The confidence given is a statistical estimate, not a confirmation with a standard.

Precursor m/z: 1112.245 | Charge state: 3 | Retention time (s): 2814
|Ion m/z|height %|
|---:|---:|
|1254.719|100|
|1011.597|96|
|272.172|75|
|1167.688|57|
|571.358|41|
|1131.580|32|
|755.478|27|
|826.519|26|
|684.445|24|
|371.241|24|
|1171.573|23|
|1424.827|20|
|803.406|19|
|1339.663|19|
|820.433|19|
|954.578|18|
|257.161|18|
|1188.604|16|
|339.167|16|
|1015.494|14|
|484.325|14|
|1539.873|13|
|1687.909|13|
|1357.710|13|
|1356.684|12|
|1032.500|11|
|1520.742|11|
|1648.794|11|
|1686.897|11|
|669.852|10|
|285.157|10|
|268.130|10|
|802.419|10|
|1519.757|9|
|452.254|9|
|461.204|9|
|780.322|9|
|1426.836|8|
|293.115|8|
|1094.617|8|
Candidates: unidentified
Observed mass: 3333.713 Da

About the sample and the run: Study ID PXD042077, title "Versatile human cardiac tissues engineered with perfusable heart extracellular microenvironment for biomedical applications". The sample was obtained from Sus scrofa domesticus. The sample: material: decellularized heart extracellular matrix hydrogel. The peptides result from digestion with trypsin. Instrument = Q Exactive HF; fragmentation = HCD.